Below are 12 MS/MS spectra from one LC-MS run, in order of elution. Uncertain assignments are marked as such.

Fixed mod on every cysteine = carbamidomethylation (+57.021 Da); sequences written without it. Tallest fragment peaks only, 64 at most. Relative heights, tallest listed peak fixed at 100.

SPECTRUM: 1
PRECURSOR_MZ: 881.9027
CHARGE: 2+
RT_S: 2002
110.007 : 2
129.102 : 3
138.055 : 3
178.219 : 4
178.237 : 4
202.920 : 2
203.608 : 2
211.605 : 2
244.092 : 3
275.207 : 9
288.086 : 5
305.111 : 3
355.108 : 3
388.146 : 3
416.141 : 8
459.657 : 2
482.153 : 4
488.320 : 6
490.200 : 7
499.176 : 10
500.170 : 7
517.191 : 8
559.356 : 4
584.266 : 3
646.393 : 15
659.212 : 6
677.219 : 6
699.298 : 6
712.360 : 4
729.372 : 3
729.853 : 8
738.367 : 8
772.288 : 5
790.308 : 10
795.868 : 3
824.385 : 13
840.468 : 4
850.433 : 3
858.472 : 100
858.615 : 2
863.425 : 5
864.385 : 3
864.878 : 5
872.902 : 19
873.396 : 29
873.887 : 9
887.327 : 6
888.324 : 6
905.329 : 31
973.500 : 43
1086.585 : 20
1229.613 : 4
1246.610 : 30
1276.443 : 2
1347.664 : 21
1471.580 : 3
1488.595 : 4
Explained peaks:
275.207,y2
488.320,y4
559.356,y5
646.393,y6
858.472,y8
973.500,y9
1086.585,y10
1246.610,y11
1347.664,y12
738.367,y13++
795.868,y14++
824.385,y15++
288.086,b3
416.141,b4
517.191,b5
677.219,b6
790.308,b7
905.329,b8
1488.595,b14
129.102,y1-H2O
840.468,y8-H2O
729.853,y13-NH3++
499.176,b5-H2O
500.170,b5-NH3
659.212,b6-H2O
772.288,b7-H2O
887.327,b8-H2O
1471.580,b14-NH3
388.146,a4
872.902,prec-H2O++
873.396,prec-NH3++
244.092,internal DQ
490.200,internal TCLD
584.266,internal PDSANV
888.324,b8-H2O isotope
Call: N[+0.9840]GDQTCLDPDSANVKK (confident, 99%)
Calculated mass: 1761.7839 Da | Precursor neutral mass: 1761.791 Da | Residues the ladder does not order: P9-D10, N13-V14

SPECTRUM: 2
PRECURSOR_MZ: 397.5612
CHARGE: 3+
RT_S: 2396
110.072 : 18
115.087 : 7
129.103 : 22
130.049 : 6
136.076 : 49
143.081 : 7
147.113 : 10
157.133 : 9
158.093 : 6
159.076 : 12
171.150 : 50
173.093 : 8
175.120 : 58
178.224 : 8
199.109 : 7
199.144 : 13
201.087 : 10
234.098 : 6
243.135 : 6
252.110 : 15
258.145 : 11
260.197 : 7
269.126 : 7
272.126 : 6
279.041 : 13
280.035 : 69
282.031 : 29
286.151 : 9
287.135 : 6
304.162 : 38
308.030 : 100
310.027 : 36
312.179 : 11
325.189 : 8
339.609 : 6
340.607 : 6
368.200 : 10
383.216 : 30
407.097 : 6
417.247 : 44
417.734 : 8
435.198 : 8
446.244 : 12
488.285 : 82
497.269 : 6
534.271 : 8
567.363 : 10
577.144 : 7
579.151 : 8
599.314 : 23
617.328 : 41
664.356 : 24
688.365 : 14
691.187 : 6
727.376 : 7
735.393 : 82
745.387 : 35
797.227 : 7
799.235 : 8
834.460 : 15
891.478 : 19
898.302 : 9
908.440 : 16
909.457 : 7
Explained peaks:
175.120,y1
312.179,y2
383.216,y3
664.356,y6
735.393,y7
368.200,y7++
834.460,y8
417.734,y8++
891.478,y9
446.244,y9++
199.144,b2
158.093,y1-NH3
171.150,a2
258.145,internal VTG
110.072,imm. H
Call: VVTGVAN[-17.0265]ALAHR (likely, 70%)
Precursor neutral mass: 1189.662 Da

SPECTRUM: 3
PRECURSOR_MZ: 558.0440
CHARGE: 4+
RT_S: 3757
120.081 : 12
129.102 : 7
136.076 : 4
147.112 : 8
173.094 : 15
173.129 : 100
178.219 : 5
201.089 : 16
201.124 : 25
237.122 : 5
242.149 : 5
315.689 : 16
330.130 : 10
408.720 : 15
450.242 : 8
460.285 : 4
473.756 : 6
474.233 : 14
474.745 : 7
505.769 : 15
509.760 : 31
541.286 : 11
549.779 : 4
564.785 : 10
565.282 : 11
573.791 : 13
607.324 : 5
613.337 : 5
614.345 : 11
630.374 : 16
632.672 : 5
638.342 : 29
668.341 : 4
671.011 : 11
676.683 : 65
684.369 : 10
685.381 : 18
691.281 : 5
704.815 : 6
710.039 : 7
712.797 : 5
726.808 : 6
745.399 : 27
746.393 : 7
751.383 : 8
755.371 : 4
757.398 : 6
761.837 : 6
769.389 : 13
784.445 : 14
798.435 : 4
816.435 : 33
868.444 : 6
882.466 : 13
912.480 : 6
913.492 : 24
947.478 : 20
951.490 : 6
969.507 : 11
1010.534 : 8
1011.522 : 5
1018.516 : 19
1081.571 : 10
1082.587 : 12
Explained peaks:
630.374,y6
315.689,y6++
745.399,y7
816.435,y8
408.720,y8++
947.478,y9
1018.516,y10
509.760,y10++
573.791,y11++
638.342,y18+++
676.683,y19+++
201.124,b2
755.371,b7
969.507,b9
1082.587,b10
613.337,y6-NH3
798.435,y8-H2O
564.785,y11-H2O++
565.282,y11-NH3++
951.490,b9-H2O
173.129,a2
242.149,internal LQ
614.345,y6-NH3 isotope
Call: TVDGPRELTLQAMADGVNKGR as its M+1 isotope (confident, 99%)
Calculated mass: 2227.1379 Da | Species: Mus musculus | Precursor neutral mass: 2228.147 Da (M+1 peak) | Residues the ladder does not order: T1-V2, G4-E7, L8-T9, G16-R21

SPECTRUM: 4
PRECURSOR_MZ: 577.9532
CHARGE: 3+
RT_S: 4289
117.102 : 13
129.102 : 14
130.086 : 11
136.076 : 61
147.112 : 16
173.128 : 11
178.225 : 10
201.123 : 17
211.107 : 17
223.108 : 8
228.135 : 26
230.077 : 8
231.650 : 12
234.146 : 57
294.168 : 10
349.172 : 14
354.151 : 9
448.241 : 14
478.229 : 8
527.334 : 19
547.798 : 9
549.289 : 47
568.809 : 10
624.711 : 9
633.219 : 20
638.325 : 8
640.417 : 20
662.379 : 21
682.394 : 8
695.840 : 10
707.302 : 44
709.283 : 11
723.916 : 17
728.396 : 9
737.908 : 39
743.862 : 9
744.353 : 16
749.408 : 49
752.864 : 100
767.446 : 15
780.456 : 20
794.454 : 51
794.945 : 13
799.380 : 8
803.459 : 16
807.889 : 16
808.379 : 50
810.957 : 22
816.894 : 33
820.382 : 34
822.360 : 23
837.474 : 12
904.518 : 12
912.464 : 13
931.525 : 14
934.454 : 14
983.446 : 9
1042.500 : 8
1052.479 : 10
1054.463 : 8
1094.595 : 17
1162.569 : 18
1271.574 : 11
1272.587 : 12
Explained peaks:
147.112,y1
234.146,y2
349.172,y3
448.241,y4
549.289,y5
662.379,y6
749.408,y7
912.464,y8
1162.569,y10
638.325,y11++
695.840,y12++
752.864,y13++
816.894,y14++
228.135,b2
707.302,b6
820.382,b7
983.446,b8
129.102,y1-H2O
130.086,y1-NH3
743.862,y13-H2O++
744.353,y13-NH3++
807.889,y14-H2O++
808.379,y14-NH3++
211.107,b2-NH3
1052.479,b9-H2O
173.128,internal SL-CO
201.123,internal SL
230.077,internal ND
136.076,imm. Y
Call: VQNDIDIYSLTVDSK and a sodium ion in place of a proton (+21.982 Da), position not fixed by the fragments (probable, 90%)
Species: Bos taurus | Precursor neutral mass: 1730.838 Da

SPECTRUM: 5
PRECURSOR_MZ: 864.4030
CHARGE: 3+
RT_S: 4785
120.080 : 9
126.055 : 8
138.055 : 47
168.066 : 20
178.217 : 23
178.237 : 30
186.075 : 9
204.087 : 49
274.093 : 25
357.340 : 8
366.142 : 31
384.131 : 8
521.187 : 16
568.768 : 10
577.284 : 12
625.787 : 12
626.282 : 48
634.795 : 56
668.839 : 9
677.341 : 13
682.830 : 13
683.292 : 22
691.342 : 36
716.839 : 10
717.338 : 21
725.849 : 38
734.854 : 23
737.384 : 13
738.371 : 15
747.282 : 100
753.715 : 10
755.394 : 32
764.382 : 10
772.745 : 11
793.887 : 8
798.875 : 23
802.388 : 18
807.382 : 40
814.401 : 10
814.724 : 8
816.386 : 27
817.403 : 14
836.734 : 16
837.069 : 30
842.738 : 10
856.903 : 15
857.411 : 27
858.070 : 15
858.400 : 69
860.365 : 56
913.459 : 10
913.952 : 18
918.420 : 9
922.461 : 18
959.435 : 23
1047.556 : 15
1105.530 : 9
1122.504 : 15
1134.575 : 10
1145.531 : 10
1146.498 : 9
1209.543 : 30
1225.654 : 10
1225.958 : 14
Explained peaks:
384.131,y3
521.187,y4
747.282,y6
860.365,y7
959.435,y8
1122.504,y9
1209.543,y10
918.420,y15++
1146.498,y18++
755.394,b6
577.284,b9++
634.795,b10++
691.342,b11++
734.854,b12++
816.386,b13++
922.461,b15++
1145.531,y10-CH4SO
737.384,b6-H2O
738.371,b6-NH3
568.768,b9-NH3++
625.787,b10-H2O++
626.282,b10-NH3++
682.830,b11-NH3++
725.849,b12-H2O++
807.382,b13-H2O++
856.903,b14-H2O++
857.411,b14-NH3++
913.459,b15-H2O++
913.952,b15-NH3++
842.738,prec-CH4SO+++
858.070,prec-H2O+++
858.400,prec-NH3+++
Call: QGLYRHPWDDISYVLPEHM[+15.9949]SM as its M+1 isotope (probable, 85%) or QGLYRHPWDDISYVLPEHMSM[+15.9949] as its M+1 isotope (unlikely, 10%)
Calculated mass: 2589.1781 Da | Species: Mus musculus | Precursor neutral mass: 2590.187 Da (M+1 peak) | Residues the ladder does not order: Q1-L3, Y4-H6, P7-D9, P16-E17, M19-M21

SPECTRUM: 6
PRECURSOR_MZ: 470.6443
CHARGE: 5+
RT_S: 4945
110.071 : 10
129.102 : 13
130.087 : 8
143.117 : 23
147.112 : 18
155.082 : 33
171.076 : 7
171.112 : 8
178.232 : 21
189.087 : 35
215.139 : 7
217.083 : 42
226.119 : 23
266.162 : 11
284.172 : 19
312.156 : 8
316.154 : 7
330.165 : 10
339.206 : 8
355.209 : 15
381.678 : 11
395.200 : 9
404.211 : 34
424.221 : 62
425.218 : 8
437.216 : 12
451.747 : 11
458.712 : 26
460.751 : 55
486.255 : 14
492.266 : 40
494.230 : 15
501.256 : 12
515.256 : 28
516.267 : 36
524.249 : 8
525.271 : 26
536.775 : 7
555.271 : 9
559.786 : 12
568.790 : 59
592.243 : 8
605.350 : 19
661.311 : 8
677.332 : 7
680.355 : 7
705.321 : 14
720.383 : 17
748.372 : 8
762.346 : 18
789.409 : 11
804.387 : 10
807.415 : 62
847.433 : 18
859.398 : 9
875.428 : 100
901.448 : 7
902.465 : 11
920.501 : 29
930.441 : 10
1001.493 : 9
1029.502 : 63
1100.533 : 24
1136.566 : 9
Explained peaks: no assignments
Call: no reliable match
Precursor neutral mass: 2348.185 Da

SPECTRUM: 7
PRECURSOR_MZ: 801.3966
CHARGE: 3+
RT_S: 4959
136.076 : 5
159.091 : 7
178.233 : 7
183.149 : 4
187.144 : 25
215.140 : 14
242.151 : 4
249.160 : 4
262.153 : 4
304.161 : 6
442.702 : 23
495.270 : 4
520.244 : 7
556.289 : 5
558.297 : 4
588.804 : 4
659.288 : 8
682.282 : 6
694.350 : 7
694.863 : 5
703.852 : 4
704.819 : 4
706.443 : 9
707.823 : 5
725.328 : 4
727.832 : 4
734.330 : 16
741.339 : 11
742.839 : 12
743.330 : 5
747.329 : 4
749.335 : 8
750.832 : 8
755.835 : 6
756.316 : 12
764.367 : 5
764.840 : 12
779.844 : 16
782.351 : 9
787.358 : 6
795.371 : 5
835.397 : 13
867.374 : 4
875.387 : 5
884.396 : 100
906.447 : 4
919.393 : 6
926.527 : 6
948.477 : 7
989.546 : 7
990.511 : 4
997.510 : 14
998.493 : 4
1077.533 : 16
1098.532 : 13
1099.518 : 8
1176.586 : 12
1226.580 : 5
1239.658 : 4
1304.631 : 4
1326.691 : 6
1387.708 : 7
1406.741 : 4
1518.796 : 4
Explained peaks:
659.288,y6
884.396,y8
442.702,y8++
1098.532,y10
1226.580,y11
520.244,b4
764.367,b6
835.397,b7
948.477,b8
1077.533,b9
1176.586,b10
588.804,b10++
1518.796,b13
867.374,y8-NH3
747.329,b6-NH3
1387.708,b12-H2O
694.350,b12-H2O++
187.144,internal TL-CO
215.140,internal TL
558.297,internal PFALE
Call: KDEFPFALEVQTLPQT[-18.0106]CDGPK (unlikely, 20%) or KDEFPFALEVQTLPQTCD[-18.0106]GPK (unlikely, 20%)
Precursor neutral mass: 2401.168 Da

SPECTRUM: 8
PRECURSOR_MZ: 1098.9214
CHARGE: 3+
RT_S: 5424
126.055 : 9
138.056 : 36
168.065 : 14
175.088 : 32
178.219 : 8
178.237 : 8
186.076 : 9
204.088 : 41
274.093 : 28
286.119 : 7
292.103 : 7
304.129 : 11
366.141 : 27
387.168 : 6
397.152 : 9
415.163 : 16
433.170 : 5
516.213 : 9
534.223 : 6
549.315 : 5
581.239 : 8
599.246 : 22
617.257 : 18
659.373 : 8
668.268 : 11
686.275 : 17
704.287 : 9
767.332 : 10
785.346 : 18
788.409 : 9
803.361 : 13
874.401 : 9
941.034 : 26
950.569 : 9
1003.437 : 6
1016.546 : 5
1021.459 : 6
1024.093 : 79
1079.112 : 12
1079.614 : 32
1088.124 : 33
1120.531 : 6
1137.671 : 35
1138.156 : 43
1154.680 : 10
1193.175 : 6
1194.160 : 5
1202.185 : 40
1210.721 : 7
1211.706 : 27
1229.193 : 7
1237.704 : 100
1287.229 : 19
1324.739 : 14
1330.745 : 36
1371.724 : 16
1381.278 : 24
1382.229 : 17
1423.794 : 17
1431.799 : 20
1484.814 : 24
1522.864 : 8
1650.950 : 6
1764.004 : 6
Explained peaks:
659.373,y5
788.409,y6
549.315,y9++
1210.721,y10
1324.739,y11
1423.794,y12
1522.864,y13
1650.950,y14
1764.004,y15
1024.093,y18++
1088.124,y19++
1137.671,y20++
1202.185,y21++
1237.704,y22++
1287.229,y23++
1330.745,y24++
1381.278,y25++
1431.799,y26++
433.170,b3
534.223,b4
1021.459,b9
1120.531,b10
1079.614,y9-H2O
1079.112,y19-H2O++
1193.175,y21-H2O++
1229.193,y22-NH3++
415.163,b3-H2O
516.213,b4-H2O
617.257,b5-H2O
704.287,b6-H2O
803.361,b7-H2O
874.401,b8-H2O
1003.437,b9-H2O
286.119,internal TW[+15.9949]-H2O
304.129,internal TW[+15.9949]
Call: ETW[+15.9949]TTSVAEVQPSVLQVVNLPLVERPVCK (likely, 70%)
Precursor neutral mass: 3293.742 Da

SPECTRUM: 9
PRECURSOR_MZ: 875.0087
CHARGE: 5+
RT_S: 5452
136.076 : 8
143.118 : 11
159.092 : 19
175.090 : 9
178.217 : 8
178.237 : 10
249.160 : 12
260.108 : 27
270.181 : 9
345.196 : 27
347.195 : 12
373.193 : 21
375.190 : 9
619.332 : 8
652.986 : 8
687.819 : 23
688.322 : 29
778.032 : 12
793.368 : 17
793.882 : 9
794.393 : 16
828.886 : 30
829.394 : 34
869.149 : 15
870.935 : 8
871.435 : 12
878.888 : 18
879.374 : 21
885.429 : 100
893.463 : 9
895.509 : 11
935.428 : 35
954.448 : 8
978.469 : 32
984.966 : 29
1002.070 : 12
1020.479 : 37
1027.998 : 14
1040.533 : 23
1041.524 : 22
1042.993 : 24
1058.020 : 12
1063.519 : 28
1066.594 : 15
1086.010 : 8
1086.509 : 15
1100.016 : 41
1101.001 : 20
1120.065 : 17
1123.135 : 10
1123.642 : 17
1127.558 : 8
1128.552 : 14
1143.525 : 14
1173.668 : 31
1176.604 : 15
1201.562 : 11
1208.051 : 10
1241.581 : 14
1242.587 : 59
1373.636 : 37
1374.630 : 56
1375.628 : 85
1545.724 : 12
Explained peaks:
619.332,y5
878.888,y15++
935.428,y16++
984.966,y17++
1020.479,y18++
1086.010,y19++
793.368,b14++
828.886,b15++
885.429,b16++
978.469,b17++
1042.993,b18++
1100.016,b19++
1241.581,b22-H2O++
159.092,imm. W
829.394,b15++ isotope
1086.509,y19++ isotope
Call: GEVRPELGSREDMEALWENMAVIDCFASDHAPHTLEEK as its M+2 isotope (probable, 85%)
Calculated mass: 4367.9886 Da | Species: Mus musculus | Precursor neutral mass: 4370.007 Da (M+2 peak) | Residues the ladder does not order: G1-E14, D24-H33, T34-K38

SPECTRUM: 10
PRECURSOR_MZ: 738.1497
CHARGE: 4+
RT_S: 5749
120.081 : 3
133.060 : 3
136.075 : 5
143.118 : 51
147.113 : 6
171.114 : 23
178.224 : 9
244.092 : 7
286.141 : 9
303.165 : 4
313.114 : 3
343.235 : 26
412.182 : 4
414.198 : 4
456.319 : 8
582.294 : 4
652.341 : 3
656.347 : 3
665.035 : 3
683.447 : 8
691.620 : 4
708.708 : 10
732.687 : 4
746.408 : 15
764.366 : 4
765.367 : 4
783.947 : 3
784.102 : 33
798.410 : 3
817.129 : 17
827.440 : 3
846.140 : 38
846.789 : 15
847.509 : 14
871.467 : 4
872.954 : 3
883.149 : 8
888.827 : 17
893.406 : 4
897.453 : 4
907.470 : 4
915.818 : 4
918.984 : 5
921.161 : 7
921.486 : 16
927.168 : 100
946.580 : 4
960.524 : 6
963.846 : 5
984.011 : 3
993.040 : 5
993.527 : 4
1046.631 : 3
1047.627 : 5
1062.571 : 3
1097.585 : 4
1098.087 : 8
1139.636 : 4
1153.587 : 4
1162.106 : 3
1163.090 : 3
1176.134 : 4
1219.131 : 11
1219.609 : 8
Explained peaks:
147.113,y1
343.235,y3
456.319,y4
683.447,y6
1046.631,y9
918.984,y17++
665.035,y18+++
1062.571,y19++
708.708,y19+++
746.408,y20+++
784.102,y21+++
817.129,y22+++
846.140,y23+++
888.827,y24+++
927.168,y25+++
171.114,b2
286.141,b3
414.198,b4
582.294,b6-H2O
143.118,a2
244.092,internal DQ
136.075,imm. Y
Call: AVDQSVLLMRPEAELSAATVYNLLPVK with a sodium ion in place of a proton (+21.982 Da); the site is not settled (probable, 90%)
Species: Bos taurus | Precursor neutral mass: 2948.570 Da

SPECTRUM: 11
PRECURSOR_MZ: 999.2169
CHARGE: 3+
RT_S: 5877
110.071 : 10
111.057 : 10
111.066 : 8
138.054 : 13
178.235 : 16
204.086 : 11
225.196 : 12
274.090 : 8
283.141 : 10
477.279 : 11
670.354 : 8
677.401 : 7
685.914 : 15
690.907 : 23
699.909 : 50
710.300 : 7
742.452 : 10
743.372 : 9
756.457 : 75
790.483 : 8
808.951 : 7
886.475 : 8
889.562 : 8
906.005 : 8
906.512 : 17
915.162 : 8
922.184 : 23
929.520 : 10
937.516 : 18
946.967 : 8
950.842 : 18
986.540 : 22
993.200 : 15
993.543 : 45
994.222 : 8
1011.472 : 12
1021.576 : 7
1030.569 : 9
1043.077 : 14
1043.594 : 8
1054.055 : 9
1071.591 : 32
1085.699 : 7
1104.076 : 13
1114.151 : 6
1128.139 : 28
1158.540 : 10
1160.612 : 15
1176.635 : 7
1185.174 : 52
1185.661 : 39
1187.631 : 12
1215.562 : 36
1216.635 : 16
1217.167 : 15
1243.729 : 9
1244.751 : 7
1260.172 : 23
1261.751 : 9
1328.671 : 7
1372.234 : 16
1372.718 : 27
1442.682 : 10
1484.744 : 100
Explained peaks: no assignments
Call: no peptide assigned
Precursor neutral mass: 2994.629 Da

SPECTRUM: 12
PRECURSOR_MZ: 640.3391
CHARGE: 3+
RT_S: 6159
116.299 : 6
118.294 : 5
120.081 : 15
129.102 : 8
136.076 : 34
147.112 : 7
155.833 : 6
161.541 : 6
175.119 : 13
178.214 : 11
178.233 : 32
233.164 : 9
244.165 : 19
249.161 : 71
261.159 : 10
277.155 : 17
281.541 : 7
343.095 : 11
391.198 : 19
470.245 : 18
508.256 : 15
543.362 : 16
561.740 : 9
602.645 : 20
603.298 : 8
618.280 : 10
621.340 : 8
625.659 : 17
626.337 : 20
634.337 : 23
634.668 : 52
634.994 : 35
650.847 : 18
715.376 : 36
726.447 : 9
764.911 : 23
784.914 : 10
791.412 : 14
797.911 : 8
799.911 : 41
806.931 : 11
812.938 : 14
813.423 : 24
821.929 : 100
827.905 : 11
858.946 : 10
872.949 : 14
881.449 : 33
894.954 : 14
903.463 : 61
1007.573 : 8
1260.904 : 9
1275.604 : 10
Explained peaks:
175.119,y1
543.362,y5
715.376,y13++
764.911,y14++
821.929,y15++
903.463,y16++
602.645,y16+++
277.155,b2
391.198,b3
813.423,y15-NH3++
894.954,y16-NH3++
249.161,a2
634.337,prec-H2O+++
634.668,prec-NH3+++
136.076,imm. Y
Call: LYNVEATSYALLALLAR and a calcium ion in place of two protons (+37.947 Da), position not fixed by the fragments (possible, 40%)
Precursor neutral mass: 1917.995 Da

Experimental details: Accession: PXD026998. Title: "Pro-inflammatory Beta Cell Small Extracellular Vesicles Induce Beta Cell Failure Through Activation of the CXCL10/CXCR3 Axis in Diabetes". The sample was prepared from Mus musculus. Recorded for this sample: strain: MIN6; material: small extracellular vesicles from beta cells; treatment: pro-inflammatory cytokines. Enzymatic digestion was performed using trypsin. Note that the data were acquired on Orbitrap Fusion Lumos with HCD fragmentation.